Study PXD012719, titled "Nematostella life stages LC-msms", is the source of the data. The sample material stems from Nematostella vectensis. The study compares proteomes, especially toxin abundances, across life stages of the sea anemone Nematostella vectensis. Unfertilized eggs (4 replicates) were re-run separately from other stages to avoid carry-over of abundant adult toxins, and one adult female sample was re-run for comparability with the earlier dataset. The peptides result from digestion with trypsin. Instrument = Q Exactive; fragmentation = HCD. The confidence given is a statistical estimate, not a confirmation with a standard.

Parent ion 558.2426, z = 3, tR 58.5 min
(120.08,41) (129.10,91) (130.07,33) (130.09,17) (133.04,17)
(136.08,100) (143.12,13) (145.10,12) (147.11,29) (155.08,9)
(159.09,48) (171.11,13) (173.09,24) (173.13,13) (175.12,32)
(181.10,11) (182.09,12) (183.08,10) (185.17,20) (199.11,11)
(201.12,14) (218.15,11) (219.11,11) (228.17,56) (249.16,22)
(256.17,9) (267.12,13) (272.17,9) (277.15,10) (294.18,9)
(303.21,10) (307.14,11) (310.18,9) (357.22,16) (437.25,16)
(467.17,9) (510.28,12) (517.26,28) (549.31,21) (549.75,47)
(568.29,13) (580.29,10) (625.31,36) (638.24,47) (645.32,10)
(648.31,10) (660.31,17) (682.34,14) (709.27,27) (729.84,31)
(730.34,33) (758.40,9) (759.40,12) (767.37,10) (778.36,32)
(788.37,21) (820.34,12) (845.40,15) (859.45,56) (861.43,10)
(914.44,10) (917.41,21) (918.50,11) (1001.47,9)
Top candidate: RTVC(+57.02)FNWAGNC(+57.02)C(+57.02)K
P(correct): 0.99
Error: -0.5 ppm
Explained intensity: 28%
Bonds covered: 7 of 12
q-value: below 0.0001
Protein match: UMOD/GP2/OIT3-like D8C domain-containing protein (NEMVEDRAFT_v1g242253, A7S1S9)
Residues: 520-532
Precursor neutral mass: 1671.706 Da
Matched peaks: {"147.11": "y1", "307.14": "y2", "467.17": "y3", "638.24": "y5", "709.27": "y6", "357.22": "b3", "778.36": "b6", "129.10": "y1-H2O", "130.09": "y1-NH3", "120.08": "F immonium", "133.04": "C(cam) immonium", "159.09": "W immonium"}